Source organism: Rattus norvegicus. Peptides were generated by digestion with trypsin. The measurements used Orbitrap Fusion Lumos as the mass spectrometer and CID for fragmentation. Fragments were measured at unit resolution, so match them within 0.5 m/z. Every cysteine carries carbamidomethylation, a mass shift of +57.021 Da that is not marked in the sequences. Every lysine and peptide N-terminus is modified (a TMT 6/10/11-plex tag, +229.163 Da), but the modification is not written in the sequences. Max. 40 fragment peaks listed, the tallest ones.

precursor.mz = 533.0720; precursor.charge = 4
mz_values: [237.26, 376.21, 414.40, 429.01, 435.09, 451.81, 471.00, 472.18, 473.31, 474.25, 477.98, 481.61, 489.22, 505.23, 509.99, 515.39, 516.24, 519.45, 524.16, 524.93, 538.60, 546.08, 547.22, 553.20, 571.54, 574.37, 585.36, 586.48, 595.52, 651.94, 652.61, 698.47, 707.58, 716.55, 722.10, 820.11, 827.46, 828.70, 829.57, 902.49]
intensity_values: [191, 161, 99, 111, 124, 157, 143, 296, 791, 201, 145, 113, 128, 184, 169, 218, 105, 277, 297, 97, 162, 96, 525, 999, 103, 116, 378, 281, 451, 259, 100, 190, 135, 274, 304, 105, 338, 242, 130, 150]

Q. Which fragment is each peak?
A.
* 376.21 = y1 +K
* 473.31 = y2 +P
* 237.26 = y2++
* 574.37 = y3 +T
* 546.08 = y7++
* 595.52 = y8++ +V
* 651.94 = y9++ +L
* 716.55 = y10++ +E
* 472.18 = b2 +EI
* 585.36 = b3 +L
* 698.47 = b4 +L
* 827.46 = b5 +E
* 722.10 = b10++
* 553.20 = b12+++ +LT
* 707.58 = y10-H2O++
* 820.11 = b12-H2O++
* 474.25 = y2 iso1

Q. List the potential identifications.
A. EILLELVEHHLTPK, almost certain

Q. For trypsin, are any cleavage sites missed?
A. Missed cleavages: none.